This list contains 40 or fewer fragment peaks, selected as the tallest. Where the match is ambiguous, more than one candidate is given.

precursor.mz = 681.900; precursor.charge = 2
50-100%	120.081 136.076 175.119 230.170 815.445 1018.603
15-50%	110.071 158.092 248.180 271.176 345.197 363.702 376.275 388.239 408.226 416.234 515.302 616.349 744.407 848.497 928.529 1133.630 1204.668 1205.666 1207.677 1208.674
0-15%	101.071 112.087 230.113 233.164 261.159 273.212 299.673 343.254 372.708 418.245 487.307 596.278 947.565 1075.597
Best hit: [+229.1629]-DAVTQALFLR
Estimated confidence: confident, 99%
Mods: a TMT 6/10/11-plex tag on the N-terminus; Elemental formula: C59[13C]4H104N15[15N]O17; Matched intensity: 68%; Source protein: WD repeat-containing protein 3 (Wdr3, Q8BHB4); Organism: Mus musculus; Measured neutral mass: 1361.785 Da
Peak annotations: Imm-Q = 101.07, Imm-R-17 = 112.09, Imm-F = 120.08, y(1)-17 = 158.09, y(1) = 175.12, internal TQ = 230.11, whole tag = 230.17, internal LF-28 = 233.16, internal LF = 261.16, y(2)-17 = 271.18, b(1) = 345.20, a(2) = 388.24, b(2) = 416.23, y(3)-17 = 418.25, a(3) = 487.31, b(3) = 515.30, b(4) = 616.35, b(5) = 744.41, b(6) = 815.45, y(7) = 848.50, b(7) = 928.53, y(8) = 947.57, y(9) = 1018.60, b(8) = 1075.60

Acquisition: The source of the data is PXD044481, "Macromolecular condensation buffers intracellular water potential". Species of origin: Mus musculus. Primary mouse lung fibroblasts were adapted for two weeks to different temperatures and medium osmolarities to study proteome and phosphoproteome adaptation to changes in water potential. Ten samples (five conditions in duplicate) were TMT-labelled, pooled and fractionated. Enzyme used for proteolysis: trypsin. Instrument and fragmentation method: Q Exactive, HCD.